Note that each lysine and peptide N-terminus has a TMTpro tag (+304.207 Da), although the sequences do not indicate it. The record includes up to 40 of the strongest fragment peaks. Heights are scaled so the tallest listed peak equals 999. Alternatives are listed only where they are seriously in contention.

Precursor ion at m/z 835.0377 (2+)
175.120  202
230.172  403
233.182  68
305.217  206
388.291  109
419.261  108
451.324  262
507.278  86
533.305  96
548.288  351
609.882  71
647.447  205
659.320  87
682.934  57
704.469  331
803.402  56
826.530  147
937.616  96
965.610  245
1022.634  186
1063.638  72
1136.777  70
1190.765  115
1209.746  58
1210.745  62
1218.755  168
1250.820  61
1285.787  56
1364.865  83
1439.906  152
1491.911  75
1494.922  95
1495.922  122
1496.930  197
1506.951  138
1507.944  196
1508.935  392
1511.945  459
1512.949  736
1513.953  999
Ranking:
1) NNKGPVK 0.99
Error: +6.2 ppm; Share of listed intensity explained: 31%; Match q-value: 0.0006; From protein: Protein disulfide-isomerase A4 (Pdia4, P08003); Residues: 515-521; Organism: Mus musculus; Observed mass: 1668.061 Da
Peak labels:
175.120  202 (?)
230.172  403 (?)
233.182  68 (?)
305.217  206 (whole tag)
388.291  109 (?)
419.261  108 (b1)
451.324  262 (y1)
507.278  86 (?)
533.305  96 (b2)
548.288  351 (?)
609.882  71 (b6^2+)
647.447  205 (y3)
659.320  87 (?)
682.934  57 (?)
704.469  331 (y4)
803.402  56 (?)
826.530  147 (prec-NH3^2+)
937.616  96 (a3)
965.610  245 (b3)
1022.634  186 (b4)
1063.638  72 (?)
1136.777  70 (y5)
1190.765  115 (a6)
1209.746  58 (?)
1210.745  62 (?)
1218.755  168 (b6)
1250.820  61 (y6)
1285.787  56 (?)
1364.865  83 (?)
1439.906  152 (?)
1491.911  75 (?)
1494.922  95 (?)
1495.922  122 (?)
1496.930  197 (?)
1506.951  138 (?)
1507.944  196 (?)
1508.935  392 (?)
1511.945  459 (?)
1512.949  736 (?)
1513.953  999 (?)

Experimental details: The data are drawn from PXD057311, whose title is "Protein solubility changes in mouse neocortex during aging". The sample derives from Mus musculus. Proteins were subjected to digestion with trypsin. Spectra were acquired by HCD fragmentation; the instrument was Orbitrap Exploris 480.